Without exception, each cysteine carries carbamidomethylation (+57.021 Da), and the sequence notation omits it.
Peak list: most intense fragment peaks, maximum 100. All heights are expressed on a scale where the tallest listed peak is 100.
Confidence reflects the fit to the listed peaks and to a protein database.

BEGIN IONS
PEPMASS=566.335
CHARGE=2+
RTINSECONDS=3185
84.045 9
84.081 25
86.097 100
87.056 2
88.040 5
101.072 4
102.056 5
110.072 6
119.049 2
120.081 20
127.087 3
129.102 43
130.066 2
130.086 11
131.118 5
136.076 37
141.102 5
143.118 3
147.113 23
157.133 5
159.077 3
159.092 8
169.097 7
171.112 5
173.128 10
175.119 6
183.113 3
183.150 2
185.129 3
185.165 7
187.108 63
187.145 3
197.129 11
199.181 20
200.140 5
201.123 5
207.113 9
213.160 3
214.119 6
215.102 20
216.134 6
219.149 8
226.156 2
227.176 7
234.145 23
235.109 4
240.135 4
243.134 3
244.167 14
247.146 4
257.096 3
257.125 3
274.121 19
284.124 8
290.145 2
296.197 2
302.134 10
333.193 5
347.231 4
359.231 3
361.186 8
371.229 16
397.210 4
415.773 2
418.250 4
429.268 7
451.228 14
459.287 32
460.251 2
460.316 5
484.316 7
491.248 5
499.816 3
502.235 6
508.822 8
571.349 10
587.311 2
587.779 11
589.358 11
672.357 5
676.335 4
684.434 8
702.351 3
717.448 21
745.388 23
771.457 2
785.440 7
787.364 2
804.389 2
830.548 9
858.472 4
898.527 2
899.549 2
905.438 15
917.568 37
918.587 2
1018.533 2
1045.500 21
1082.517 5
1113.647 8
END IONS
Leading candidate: DVSLKELLSK, probability 99%
Chemical formula: C50H90N12O17 | Explained intensity: 60% | Backbone bonds with an ion: 9 of 9 | From protein: Transcription initiation factor TFIID subunit 10 (SMACR_00049, A0A8S8ZF43) | Precursor neutral mass: 1130.655 Da | Residues the ladder does not order: none
Ions assigned:
* 84.045 = imm. E-H2O
* 84.081 = imm. K-NH3
* 86.097 = imm. L/I
* 88.040 = a1
* 102.056 = imm. E
* 129.102 = y1-H2O
* 130.086 = y1-NH3
* 147.113 = y1
* 173.128 = SL-CO internal
* 183.113 = SL-H2O internal
* 187.108 = a2
* 199.181 = LL-CO internal
* 201.123 = SL internal
* 215.102 = b2
* 216.134 = y2-H2O
* 227.176 = LL internal
* 234.145 = y2
* 243.134 = EL internal
* 284.124 = b3-H2O
* 302.134 = b3
* 347.231 = y3
* 359.231 = y6++
* 371.229 = LKE internal
* 397.210 = b4-H2O
* 415.773 = y7++
* 459.287 = y8++
* 460.316 = y4
* 484.316 = LKEL internal
* 499.816 = y9-H2O++
* 508.822 = y9++
* 571.349 = y5-H2O
* 589.358 = y5
* 672.357 = b6
* 717.448 = y6
* 785.440 = b7
* 830.548 = y7
* 898.527 = b8
* 899.549 = y8-H2O
* 917.568 = y8

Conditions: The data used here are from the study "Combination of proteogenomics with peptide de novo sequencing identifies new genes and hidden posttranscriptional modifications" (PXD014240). Sample species: Sordaria macrospora. The sample: strain: R19027 (wild type); genotype: wild type; genome: PRJNA391581; material: mycelium; time: 7 days; medium: BMM liquid medium; method: trypsin digestion, pH 8. Proteolysis was carried out with trypsin.